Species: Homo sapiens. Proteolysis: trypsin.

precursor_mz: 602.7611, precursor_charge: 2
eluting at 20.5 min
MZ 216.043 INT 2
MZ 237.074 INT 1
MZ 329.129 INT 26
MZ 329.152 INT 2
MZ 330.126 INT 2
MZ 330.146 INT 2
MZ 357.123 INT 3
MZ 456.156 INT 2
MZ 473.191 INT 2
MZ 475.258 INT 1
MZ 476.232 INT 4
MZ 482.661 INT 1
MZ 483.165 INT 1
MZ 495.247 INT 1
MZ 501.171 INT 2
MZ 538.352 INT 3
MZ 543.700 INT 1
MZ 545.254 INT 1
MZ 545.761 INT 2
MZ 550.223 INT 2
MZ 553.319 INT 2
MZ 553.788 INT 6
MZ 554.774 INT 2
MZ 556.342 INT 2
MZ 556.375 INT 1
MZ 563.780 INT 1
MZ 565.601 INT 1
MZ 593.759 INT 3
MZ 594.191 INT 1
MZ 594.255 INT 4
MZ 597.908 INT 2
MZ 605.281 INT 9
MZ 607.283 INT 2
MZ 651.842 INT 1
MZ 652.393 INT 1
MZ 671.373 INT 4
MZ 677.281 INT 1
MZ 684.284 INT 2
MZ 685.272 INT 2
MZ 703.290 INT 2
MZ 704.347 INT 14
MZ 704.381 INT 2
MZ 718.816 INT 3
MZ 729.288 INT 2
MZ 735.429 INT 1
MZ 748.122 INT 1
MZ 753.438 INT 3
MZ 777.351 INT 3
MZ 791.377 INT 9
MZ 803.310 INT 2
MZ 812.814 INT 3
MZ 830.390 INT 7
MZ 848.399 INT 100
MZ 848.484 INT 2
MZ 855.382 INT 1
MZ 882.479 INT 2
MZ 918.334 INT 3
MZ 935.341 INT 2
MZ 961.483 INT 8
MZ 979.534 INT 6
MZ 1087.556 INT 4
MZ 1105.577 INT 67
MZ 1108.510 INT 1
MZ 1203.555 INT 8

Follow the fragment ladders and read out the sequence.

The neutral mass calculated from the precursor m/z 602.7611 and charge 2+ is 1203.508 Da.

From the C-terminus, the y series, with water plus one proton (19.018) as its origin:
y ion 476.232: +457.214 = a stretch that the mass alone does not identify
y ion 605.281: +129.049 = E
y ion 704.347: +99.066 = V
y ion 791.377: +87.030 = S
y ion 848.399: +57.022 = G
y ion 961.483: +113.084 = L/I
Going from the last y ion to the whole peptide (MH+): 243.03 = Y(+79.97)

Take a proton (1.007) as the start and read the b series from the N-terminus:
b ion 357.123: +356.116 = a stretch that the mass alone does not identify
b ion 501.171: +144.048 = a gap that fits G + S (order open)
b ion 729.288: +228.117 = a gap that fits D + L/I, or E + V (order open)
From the last b ion to the whole peptide (MH+, less water): 457.22 = a stretch that the mass alone does not identify

What the steps support is Y[+79.9663]LGSVE<457.214>; they leave the rest open. L stands for leucine or isoleucine, which have the same mass.

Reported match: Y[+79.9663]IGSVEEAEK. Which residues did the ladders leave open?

The gap of 457.214 is EAEK, calculated 457.217.
The peptide's calculated mass is 1203.506 Da.

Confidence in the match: 99%
Peak identities:
476.232,y4
605.281,y5
704.347,y6
791.377,y7
848.399,y8
961.483,y9
357.123,b2
501.171,b4
729.288,b6
830.390,y8-H2O
483.165,b4-H2O
216.043,a1
329.129,a2
593.759,parent-H2O^2
594.255,parent-NH3^2
330.126,internal-EEA